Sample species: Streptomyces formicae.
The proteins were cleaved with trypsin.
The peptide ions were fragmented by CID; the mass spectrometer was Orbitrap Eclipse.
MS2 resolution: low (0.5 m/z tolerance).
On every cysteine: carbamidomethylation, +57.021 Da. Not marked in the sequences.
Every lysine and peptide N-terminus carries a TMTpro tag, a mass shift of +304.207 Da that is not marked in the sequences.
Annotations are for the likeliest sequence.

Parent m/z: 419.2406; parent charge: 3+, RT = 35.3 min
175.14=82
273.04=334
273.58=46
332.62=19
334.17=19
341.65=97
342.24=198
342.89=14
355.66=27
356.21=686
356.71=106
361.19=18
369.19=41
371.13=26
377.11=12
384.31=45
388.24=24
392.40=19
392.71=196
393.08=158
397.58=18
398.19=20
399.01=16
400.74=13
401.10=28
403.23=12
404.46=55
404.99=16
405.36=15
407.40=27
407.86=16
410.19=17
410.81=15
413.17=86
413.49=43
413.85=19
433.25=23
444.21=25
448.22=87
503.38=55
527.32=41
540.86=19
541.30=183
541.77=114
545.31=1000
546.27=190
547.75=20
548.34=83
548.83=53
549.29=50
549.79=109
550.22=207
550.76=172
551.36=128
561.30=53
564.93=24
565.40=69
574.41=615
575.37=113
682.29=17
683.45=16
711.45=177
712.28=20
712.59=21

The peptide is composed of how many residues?
It has 9 residues.

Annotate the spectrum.
y1+ = 175.14, y5++ = 273.04, y6++ = 341.65, b4++ = 356.21, y4+ = 448.22, b2+ = 503.38, y5-H2O+ = 527.32, b8++ = 541.30, y5+ = 545.31, y5+ isotope = 546.27, b3+ = 574.41, b3+ isotope = 575.37, b4+ = 711.45, b4+ isotope = 712.28

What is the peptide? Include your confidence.
- VVAHPSADR: 99%

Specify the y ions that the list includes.
y1, y4, y5 and y6.

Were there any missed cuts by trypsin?
Zero.

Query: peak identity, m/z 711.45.
That peak, m/z 711.45, is b4+: the first 4 residues (VVAH), charge 1+.

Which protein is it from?
L-glutamate gamma-semialdehyde dehydrogenase (KY5_5680, A0A291QGL3), residues 301 to 309 (shared; other genes: 1).